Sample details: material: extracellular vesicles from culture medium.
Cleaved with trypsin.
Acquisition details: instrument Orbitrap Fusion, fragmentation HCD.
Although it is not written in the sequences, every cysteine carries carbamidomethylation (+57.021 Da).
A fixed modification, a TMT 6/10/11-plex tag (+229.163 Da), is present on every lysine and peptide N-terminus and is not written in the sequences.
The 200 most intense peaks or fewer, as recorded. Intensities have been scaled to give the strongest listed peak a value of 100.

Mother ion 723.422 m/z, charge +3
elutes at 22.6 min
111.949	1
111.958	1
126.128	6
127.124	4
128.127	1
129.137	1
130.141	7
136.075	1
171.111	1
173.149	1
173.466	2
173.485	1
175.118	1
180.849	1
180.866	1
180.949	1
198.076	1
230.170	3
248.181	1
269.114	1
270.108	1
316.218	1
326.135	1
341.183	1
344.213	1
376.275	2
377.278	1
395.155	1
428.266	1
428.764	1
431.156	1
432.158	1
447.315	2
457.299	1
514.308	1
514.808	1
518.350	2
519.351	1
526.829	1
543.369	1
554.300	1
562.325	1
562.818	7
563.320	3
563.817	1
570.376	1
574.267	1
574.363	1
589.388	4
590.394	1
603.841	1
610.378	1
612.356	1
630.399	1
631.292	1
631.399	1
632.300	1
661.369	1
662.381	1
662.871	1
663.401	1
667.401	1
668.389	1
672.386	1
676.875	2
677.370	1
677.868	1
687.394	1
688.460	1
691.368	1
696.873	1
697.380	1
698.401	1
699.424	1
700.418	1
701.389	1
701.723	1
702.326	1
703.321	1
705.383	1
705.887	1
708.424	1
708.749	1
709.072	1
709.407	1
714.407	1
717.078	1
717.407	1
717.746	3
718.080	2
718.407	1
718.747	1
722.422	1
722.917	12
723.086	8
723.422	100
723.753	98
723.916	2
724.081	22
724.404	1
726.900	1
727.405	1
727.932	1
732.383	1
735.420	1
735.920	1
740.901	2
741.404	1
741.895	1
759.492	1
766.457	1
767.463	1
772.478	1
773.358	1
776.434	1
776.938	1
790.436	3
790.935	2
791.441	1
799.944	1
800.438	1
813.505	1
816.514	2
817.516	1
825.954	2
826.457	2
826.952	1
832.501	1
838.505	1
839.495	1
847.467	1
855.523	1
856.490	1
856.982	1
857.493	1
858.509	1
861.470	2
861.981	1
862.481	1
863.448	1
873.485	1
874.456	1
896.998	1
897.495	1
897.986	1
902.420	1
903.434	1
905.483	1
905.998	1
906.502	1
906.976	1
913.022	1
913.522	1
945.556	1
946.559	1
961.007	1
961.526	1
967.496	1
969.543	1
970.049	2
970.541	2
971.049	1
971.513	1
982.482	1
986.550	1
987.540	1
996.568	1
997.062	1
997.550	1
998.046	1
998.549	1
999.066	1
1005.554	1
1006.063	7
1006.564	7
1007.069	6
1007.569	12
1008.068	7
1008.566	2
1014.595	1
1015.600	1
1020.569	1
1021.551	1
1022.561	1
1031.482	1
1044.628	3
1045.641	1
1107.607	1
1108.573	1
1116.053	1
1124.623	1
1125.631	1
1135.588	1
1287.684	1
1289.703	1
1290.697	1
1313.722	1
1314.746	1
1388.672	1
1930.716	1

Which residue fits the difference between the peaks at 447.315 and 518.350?
The two peaks differ by 71.035; this matches alanine (A), residue mass 71.037.

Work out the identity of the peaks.
376.275 (y1 +K), 447.315 (y2 +A), 518.350 (y3 +A), 589.388 (y4 +A), 688.460 (y5 +V), 759.492 (y6 +A), 816.514 (y7 +G), 945.556 (y8 +E), 1044.628 (y9 +V), 1313.722 (y12 +PGD), 735.420 (y13^2+ +R), 799.944 (y14^2+ +E), 856.490 (y15^2+ +I), 913.022 (y16^2+ +L), 344.213 (b1 +N), 457.299 (b2 +L), 570.376 (b3 +I), 699.424 (b4 +E), 855.523 (b5 +R), 428.266 (b5^2+), 1124.623 (b8 +PGD), 562.818 (b8^2+), 612.356 (b9^2+ +V), 676.875 (b10^2+ +E), 705.383 (b11^2+ +G), 740.901 (b12^2+ +A), 790.436 (b13^2+ +V), 825.954 (b14^2+ +A), 861.470 (b15^2+ +A), 896.998 (b16^2+ +A), 514.308 (y9-NH3^2+), 726.900 (y13-NH3^2+), 847.467 (y15-H2O^2+), 838.505 (b5-NH3), 1107.607 (b8-NH3), 554.300 (b8-NH3^2+), 603.841 (b9-NH3^2+), 696.873 (b11-NH3^2+), 732.383 (b12-NH3^2+), 316.218 (a1), 717.407 (p-H2O^3+), 717.746 (p-NH3^3+), 723.422 (p^3+), 171.111 (int AV), 270.108 (int PGD), 230.170 (intact tag), 126.128 (tag reporter), 127.124 (tag reporter), 128.127 (tag reporter), 129.137 (tag reporter), 130.141 (tag reporter), 377.278 (y1 iso1), 428.764 (b5^2+ iso1), 514.808 (y9-NH3^2+ iso1), 519.351 (y3 iso1), 563.320 (b8^2+ iso1), 563.817 (b8^2+ iso2), 590.394 (y4 iso1), 677.370 (b10^2+ iso1), 677.868 (b10^2+ iso2), 697.380 (b11-NH3^2+ iso1), 705.887 (b11^2+ iso1), 718.080 (p-NH3^3+ iso1), 723.753 (p^3+ iso1), 724.081 (p^3+ iso2), 727.405 (y13-NH3^2+ iso1), 735.920 (y13^2+ iso1), 741.404 (b12^2+ iso1), 790.935 (b13^2+ iso1), 791.441 (b13^2+ iso2), 800.438 (y14^2+ iso1), 817.516 (y7 iso1), 826.457 (b14^2+ iso1), 826.952 (b14^2+ iso2), 897.495 (b16^2+ iso1), 913.522 (y16^2+ iso1), 946.559 (y8 iso1), 1125.631 (b8 iso1)

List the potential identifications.
NLIERPGDVEGAVAAAK 0.99

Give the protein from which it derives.
ADP-ribosylglycohydrolase (CHLRE_16g674700v5, A0A2K3CVH3), residues 198 to 214.

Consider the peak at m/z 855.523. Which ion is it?
The ion b5 accounts for m/z 855.523: the first 5 residues (NLIER), charge 1+.